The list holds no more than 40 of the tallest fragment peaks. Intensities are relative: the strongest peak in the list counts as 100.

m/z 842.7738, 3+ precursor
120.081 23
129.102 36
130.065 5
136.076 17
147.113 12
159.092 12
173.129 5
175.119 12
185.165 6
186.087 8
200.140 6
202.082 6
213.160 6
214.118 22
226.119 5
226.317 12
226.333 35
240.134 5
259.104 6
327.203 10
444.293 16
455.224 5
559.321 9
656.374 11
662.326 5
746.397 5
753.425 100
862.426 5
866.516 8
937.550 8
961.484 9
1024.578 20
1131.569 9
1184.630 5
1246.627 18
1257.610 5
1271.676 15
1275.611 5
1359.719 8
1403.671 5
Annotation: 753.425 y7; 120.081 imm(F); 1024.578 y10; 136.076 imm(Y); 444.293 y4; 175.119 y1; 656.374 y6; 559.321 y5; 1131.569 b10; 186.087 internal-QG; 937.550 y9; 866.516 y8; 185.165 internal-LV-CO; 213.160 internal-LV; 1403.671 b13; 1257.610 b12-H2O; 1275.611 b12
Assignment: FSLYQHQGGLGSQVSALPPN[+0.9840]GLVR (0.90)
Mods: deamidation on N20
Monoisotopic mass: 2525.3027 Da
Mass error: -1.2 ppm
Species: Rattus norvegicus
Measured neutral mass: 2525.300 Da

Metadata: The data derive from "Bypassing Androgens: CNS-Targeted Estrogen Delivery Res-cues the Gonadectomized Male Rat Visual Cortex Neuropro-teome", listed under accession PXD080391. The specimen is from Rattus norvegicus. Sample details: strain: Brown Norway; material: visual cortex; treatment: orchiectomy. Proteins were digested with trypsin. The instrument in this experiment was Orbitrap Exploris 480.